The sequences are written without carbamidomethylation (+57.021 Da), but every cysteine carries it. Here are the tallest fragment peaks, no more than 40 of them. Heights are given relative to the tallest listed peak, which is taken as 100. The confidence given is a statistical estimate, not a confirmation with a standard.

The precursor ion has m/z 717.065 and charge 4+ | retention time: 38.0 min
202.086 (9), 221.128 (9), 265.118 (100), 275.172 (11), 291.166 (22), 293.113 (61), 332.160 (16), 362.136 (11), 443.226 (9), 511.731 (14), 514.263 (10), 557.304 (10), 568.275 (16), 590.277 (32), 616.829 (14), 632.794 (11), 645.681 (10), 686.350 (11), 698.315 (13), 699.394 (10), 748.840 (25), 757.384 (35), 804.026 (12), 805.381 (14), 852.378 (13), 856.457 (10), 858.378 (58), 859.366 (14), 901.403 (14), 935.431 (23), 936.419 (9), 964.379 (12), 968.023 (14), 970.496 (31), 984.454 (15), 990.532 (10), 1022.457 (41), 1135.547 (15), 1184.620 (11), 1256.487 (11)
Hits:
- YEYSMSHSDGVITMEISGCKPSDSGK | 99%
Elemental formula: C119H185N31O45S3; Cleavages seen: 13 of 25; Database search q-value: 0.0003; Protein: non-specific serine/threonine protein kinase (PSYICH_LOCUS4557, A0A9P0CR31); Location: 8435-8460
Peaks accounted for: 291.166 -> y3; 590.277 -> y6; 935.431 -> y9; 1022.457 -> y10; 511.731 -> y10²⁺; 1135.547 -> y11; 568.275 -> y11²⁺; 632.794 -> y12²⁺; 698.315 -> y13²⁺; 748.840 -> y14²⁺; 805.381 -> y15²⁺; 984.454 -> y19²⁺; 804.026 -> y23³⁺; 858.378 -> y24³⁺; 901.403 -> y25³⁺; 293.113 -> b2; 1256.487 -> b11; 265.118 -> a2; 362.136 -> int(TME)
Apparently also in the isolation window: FTTINVAEGEPVR (2+), giving 557.304 -> y5; 686.350 -> y6; 757.384 -> y7; 856.457 -> y8; 970.496 -> y9; 1184.620 -> y11

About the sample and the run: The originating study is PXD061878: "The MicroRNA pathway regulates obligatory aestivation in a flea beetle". The sample was obtained from Psylliodes chrysocephalus. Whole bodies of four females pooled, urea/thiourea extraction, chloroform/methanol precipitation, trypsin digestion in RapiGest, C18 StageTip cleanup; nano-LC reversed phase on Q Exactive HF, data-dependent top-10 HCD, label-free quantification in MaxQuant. Sample conditions: material: whole body, adult females (pool of 4). Digested with trypsin. The data were collected using HCD fragmentation.